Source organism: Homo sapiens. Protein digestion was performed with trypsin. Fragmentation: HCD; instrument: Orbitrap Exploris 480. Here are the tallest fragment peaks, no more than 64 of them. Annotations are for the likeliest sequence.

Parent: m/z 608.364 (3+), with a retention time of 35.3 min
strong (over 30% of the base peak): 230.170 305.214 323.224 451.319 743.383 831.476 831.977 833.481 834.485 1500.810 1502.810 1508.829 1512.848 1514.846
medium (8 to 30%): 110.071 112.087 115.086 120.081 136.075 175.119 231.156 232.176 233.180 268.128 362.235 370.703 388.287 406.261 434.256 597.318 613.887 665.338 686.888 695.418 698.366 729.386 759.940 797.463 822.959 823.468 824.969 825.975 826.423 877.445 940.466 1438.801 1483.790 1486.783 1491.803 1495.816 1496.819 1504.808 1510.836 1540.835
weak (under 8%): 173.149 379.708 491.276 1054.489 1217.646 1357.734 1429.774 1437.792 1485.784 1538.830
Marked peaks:
y1 +K(+304.21): 451.319
y5(2+): 613.887
y6(2+) +Y: 695.418
b1 +(+304.21)-E: 434.256
b2 +Y: 597.318
b3 +T: 698.366
b4 +Q: 826.423
b5 +N: 940.466
b6(2+) +K(+304.21): 686.888
a1: 406.261
Imm-Y: 136.075
whole tag: 305.214
Peptide call: (+304.21)-EYTQNK(+304.21)K(+304.21)
Est. probability: 90%
PTMs: a TMTpro tag on the N-terminus, a TMTpro tag on K6 and a TMTpro tag on K7
Chemical formula: C63[13C]21H138N14[15N]6O23
Monoisotopic mass: 1822.0770 Da
Intensity explained: 15%
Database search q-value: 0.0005
Protein match: Tumor necrosis factor alpha-induced protein 8 (TNFAIP8, O95379)
Residues: 60-66
Neutral mass: 1822.070 Da
Stretches of unproven order: none